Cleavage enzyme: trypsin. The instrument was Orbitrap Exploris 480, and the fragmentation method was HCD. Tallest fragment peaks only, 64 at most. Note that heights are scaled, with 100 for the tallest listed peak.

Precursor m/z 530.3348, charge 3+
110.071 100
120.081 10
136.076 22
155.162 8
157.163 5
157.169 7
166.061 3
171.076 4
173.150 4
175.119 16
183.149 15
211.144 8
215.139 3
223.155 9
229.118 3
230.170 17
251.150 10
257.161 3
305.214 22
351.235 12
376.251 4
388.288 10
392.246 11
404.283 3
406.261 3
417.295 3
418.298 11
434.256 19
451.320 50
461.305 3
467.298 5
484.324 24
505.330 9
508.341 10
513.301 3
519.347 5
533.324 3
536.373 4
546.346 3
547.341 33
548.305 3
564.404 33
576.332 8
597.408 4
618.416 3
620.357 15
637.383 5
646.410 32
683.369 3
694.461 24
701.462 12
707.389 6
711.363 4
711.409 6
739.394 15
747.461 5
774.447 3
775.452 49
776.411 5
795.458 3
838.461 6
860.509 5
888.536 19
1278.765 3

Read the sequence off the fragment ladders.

Charge 3+ and m/z 530.3348 put the neutral mass of the precursor at 1587.983 Da.

Start at 19.018 (water plus a proton) and follow the y series from the C-terminus:
y1 451.320: +432.302 = K(+304.21)
y2 564.404: +113.084 = L/I
y3 701.462: +137.058 = H
Mass difference, last y ion to MH+: 887.53 = residues left unassigned

b series from the N-terminal end, starting value H+ (1.007):
b1 434.256: +433.249 = E with the terminal +304.21
b2 547.341: +113.085 = L/I
b3 646.410: +99.069 = V
b4 775.452: +129.042 = E
b5 888.536: +113.084 = L/I
Step from the final b ion to the whole peptide (MH+ - H2O): 682.44 = residues left unassigned

We match the spectrum to (tmtpro)-ELVELHLK(tmtpro), calculated mass 1587.985 Da. These steps cannot tell L from I.

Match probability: 0.99
Matched peaks: H immonium 110.071; int. LH-CO 223.155; int. VE 229.118; int. LH 251.150; whole tag 305.214; y3^2 351.235; a1 406.261; b1 434.256; y1 451.320; b6^2 513.301; a2 519.347; b2 547.341; y2 564.404; a3 618.416; b3 646.410; y3 701.462; a4 747.461; b4 775.452; b5 888.536